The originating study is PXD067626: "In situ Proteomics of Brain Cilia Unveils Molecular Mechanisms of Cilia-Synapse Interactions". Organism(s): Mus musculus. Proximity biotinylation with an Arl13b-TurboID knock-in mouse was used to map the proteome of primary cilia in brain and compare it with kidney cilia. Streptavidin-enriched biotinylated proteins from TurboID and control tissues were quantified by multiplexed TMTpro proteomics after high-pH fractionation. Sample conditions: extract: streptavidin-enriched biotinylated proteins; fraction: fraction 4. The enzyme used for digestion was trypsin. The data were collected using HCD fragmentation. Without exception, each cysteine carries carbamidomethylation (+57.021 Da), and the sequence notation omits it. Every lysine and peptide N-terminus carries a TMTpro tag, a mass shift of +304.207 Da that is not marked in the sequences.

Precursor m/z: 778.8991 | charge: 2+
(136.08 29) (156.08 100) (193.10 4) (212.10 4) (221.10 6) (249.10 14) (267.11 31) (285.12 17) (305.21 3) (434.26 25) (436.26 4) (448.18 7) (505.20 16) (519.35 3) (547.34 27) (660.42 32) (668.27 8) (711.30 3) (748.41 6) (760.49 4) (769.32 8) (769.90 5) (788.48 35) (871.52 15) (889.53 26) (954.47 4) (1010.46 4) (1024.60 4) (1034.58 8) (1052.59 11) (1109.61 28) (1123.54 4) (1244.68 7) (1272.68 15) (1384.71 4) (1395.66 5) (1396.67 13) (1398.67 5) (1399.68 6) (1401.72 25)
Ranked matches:
#1 EILQTYGYEH | 0.99
Mods: only the fixed ones
Molecular formula: C65[13C]7H106N14[15N]2O22
Precursor error: -0.4 ppm
Bonds covered: 9 of 9
Protein: Vacuolar protein sorting-associated protein 33A (Vps33a, Q9D2N9)
Protein positions: 433-442
Measured neutral mass: 1555.784 Da
Order taken from the database: none
Interpreted peaks: 156.08 (y1), 285.12 (y2), 448.18 (y3), 505.20 (y4), 668.27 (y5), 769.32 (y6), 1010.46 (y8), 1123.54 (y9), 434.26 (b1), 547.34 (b2), 660.42 (b3), 788.48 (b4), 889.53 (b5), 1052.59 (b6), 1109.61 (b7), 1272.68 (b8), 1401.72 (b9), 267.11 (y2-18), 871.52 (b5-18), 1034.58 (b6-18), 519.35 (a2), 760.49 (a4), 1024.60 (a6), 1244.68 (a8), 769.90 (parent-18^2), 136.08 (Y immonium), 305.21 (intact tag)